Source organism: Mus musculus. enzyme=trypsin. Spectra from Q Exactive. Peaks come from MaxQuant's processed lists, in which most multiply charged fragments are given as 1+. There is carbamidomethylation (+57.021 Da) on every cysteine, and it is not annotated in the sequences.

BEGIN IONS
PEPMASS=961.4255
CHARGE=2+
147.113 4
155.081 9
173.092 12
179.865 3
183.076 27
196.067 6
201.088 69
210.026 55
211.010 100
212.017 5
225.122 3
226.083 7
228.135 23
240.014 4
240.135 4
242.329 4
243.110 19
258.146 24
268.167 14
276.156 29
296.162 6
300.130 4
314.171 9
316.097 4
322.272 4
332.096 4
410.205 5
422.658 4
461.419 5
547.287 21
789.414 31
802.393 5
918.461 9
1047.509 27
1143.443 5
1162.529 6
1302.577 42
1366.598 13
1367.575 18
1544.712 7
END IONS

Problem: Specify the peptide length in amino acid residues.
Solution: 16 residues.

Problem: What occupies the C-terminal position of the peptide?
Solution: It is lysine (K).

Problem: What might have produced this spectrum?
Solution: {"EAINQGM(+15.99)DEELERDEK": 0.99}

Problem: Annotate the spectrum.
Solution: 147.11 -> y1; 173.09 -> a2; 183.08 -> b2-H2O; 201.09 -> b2; 228.14 -> int IN; 243.11 -> int NQ; 258.15 -> y2-H2O; 276.16 -> y2; 296.16 -> b3-H2O; 300.13 -> int NQG; 314.17 -> b3; 410.21 -> b4-H2O; 547.29 -> y4; 789.41 -> y6; 918.46 -> y7; 1047.51 -> y8; 1162.53 -> y9; 1366.60 -> y11

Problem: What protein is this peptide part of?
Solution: Pyruvate dehydrogenase E1 component subunit beta, mitochondrial (Pdhb, Q9D051), residues 37 to 52.

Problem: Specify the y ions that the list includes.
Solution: y1, y2, y4, y6, y7, y8, y9 and y11.

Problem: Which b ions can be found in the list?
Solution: b2 and b3.